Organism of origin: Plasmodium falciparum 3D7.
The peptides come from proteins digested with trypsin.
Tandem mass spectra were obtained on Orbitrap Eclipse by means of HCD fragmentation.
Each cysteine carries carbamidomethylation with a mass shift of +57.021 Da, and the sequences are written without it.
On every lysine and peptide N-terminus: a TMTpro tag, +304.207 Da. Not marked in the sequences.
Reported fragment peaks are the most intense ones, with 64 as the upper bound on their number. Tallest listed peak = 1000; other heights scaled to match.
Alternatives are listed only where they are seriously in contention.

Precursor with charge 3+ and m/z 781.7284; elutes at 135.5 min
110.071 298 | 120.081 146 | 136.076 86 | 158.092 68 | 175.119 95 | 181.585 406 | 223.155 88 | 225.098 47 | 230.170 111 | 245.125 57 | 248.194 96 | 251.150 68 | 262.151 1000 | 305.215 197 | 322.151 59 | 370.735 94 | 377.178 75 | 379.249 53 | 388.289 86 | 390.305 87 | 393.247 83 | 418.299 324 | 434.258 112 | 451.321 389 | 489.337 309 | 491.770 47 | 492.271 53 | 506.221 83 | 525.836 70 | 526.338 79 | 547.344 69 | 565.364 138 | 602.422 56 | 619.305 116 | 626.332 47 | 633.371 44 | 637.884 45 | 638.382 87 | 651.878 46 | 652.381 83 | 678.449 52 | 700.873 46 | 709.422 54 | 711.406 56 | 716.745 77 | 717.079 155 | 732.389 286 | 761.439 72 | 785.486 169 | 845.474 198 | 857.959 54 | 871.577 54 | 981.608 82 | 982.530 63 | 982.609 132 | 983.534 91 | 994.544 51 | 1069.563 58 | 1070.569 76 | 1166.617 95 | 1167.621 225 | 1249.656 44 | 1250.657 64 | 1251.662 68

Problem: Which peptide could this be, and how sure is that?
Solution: IAIS(ph)NIT(ph)PSHILLEDSR
Estimated probability: 0.99
Could also be: none

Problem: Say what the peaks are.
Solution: 110.07 -> immonium H, 158.09 -> y1-NH3, 175.12 -> y1, 223.16 -> internal-HI-CO, 225.10 -> internal-SH, 245.13 -> y2-NH3, 251.15 -> internal-HI, 262.15 -> y2, 305.22 -> whole tag, 322.15 -> internal-PSH, 377.18 -> y3, 390.31 -> a1, 418.30 -> b1, 489.34 -> b2, 491.77 -> y8++, 492.27 -> y8++ M+1, 506.22 -> y4, 602.42 -> b3, 619.31 -> y5, 700.87 -> b10-H3PO4++, 732.39 -> y6, 785.49 -> b5-H3PO4, 845.47 -> y7, 982.53 -> y8, 1069.56 -> y9, 1070.57 -> y9 M+1, 1166.62 -> y10, 1249.66 -> y11-H3PO4, 1250.66 -> y11-H3PO4 M+1, 1251.66 -> y11-H3PO4 M+2

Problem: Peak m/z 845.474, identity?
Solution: Ion y7 is the peak at m/z 845.474: the last 7 residues (ILLEDSR), charge 1+.

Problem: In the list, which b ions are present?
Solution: b1, b2 and b3.

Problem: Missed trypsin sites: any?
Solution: None were missed.